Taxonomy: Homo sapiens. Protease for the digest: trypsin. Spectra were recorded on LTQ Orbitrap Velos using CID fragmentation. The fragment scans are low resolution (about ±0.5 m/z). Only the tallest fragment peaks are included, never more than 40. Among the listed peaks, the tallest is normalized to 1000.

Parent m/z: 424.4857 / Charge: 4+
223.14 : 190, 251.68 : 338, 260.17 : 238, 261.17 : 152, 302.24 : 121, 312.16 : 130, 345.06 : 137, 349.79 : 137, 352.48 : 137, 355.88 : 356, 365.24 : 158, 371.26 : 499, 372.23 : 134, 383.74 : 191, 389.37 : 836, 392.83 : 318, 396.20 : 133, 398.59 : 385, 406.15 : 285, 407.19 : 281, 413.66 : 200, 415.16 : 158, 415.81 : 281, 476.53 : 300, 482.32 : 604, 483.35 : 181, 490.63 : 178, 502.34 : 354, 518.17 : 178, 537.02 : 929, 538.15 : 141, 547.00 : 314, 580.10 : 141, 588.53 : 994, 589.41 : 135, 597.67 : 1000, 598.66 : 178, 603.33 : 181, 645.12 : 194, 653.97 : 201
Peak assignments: 223.14 a2; 251.68 y4++; 260.17 y2; 302.24 y5++; 312.16 b5++; 389.37 y3; 398.59 b10+++; 482.32 y12+++; 502.34 y4; 537.02 y9++; 547.00 b9++; 597.67 b10++; 603.33 y5; 645.12 y11++ or b11-H2O++; 653.97 b11++
Call: SYRSEDKILTIEIK
Assignment confidence: very strong, 99%
Modifications: none | Calculated monoisotopic mass: 1693.9251 Da | Precursor error: -6.7 ppm | Cleavages seen: 6 of 13 | Protein match: DnaJ homolog subfamily B member 4 (DNAJB4, Q9UDY4) | Neutral mass: 1693.914 Da | Residues the ladder does not order: S1-Y2, R3-E5, D6-L9, I13-K14